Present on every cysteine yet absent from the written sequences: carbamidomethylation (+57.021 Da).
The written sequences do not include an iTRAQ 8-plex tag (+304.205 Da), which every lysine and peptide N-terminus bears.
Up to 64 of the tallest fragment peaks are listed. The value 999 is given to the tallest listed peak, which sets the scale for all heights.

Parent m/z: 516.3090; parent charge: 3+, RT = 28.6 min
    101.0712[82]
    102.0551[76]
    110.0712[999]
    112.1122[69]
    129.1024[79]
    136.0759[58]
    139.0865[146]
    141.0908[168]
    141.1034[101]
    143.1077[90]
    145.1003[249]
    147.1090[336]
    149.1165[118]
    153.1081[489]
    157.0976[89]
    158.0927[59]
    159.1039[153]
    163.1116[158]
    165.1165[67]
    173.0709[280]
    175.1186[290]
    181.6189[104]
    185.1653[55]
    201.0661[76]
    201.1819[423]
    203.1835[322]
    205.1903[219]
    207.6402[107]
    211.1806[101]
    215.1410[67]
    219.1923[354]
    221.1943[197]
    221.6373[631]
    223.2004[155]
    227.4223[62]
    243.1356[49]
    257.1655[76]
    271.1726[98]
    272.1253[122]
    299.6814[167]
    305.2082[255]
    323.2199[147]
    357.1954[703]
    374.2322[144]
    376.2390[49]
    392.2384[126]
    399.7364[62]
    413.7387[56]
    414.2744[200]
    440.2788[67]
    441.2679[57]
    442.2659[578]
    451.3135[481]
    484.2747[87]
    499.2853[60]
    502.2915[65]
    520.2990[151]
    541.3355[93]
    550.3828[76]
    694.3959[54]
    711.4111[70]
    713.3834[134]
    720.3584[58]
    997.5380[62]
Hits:
  HVGDLGNVK	high, 99%
Mods: only the fixed ones | Molecular formula: C54[13C]14H115N19[15N]2O19 | Intensity explained: 40% | Bonds covered: 7 of 8 | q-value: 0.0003 | Precursor neutral mass: 1545.905 Da | Stretches of unproven order: G6-N7
Explained peaks: 110.0712 -> H immonium, 357.1954 -> b4++, 221.6373 -> b1++, 442.2659 -> b1, 451.3135 -> y1, 305.2082 -> intact tag, 414.2744 -> a1, 299.6814 -> b3++, 713.3834 -> b4, 271.1726 -> b2++, 541.3355 -> b2, 550.3828 -> y2, 997.5380 -> b7, 413.7387 -> b5++

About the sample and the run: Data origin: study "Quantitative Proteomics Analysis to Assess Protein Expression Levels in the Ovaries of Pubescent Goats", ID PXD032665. Species of origin: Capra hircus. Sample conditions: strain: Anhui white goat; material: ovary; itraq mix: prepubertal and pubertal ovaries. The digestion used trypsin. The peptides were measured on Q Exactive HF.